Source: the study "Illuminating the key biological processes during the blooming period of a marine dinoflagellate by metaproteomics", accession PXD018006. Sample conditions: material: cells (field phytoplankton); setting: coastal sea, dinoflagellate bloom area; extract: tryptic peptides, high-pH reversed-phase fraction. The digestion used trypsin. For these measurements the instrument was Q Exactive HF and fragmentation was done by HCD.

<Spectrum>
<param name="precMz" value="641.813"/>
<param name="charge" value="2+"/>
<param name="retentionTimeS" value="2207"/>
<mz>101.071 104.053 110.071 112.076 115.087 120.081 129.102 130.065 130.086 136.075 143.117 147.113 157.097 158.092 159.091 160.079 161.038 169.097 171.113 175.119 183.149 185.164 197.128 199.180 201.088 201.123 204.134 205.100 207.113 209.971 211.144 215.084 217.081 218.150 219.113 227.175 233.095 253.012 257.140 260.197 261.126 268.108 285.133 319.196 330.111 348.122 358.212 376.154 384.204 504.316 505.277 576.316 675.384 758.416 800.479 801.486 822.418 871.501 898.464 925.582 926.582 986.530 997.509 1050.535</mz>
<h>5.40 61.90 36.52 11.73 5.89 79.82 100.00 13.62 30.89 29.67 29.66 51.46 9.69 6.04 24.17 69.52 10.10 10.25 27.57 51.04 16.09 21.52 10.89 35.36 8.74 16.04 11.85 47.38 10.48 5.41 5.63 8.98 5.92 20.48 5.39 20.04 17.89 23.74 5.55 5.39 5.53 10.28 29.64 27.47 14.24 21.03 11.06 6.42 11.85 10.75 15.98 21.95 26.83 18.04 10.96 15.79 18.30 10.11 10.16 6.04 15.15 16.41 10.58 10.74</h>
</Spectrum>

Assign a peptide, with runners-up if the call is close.
1. MTDLM(+15.99)VAWTAK (firm, 99%)

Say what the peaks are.
104.05	immonium M
129.10	y1-H2O
130.09	y1-NH3
147.11	y1
159.09	immonium W
201.12	y2-NH3
205.10	a2
215.08	b2-H2O
218.15	y2
233.10	b2
319.20	y3
330.11	b3-H2O
348.12	b3
376.15	internal DLM(+15.99)
505.28	y4
576.32	y5
675.38	y6
758.42	y7-CH4SO
822.42	y7
871.50	y8-CH4SO
986.53	y9-CH4SO
1050.54	y9

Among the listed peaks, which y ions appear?
y1, y2, y3, y4, y5, y6, y7 and y9.

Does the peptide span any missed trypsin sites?
Zero missed sites.

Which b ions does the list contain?
b2 and b3.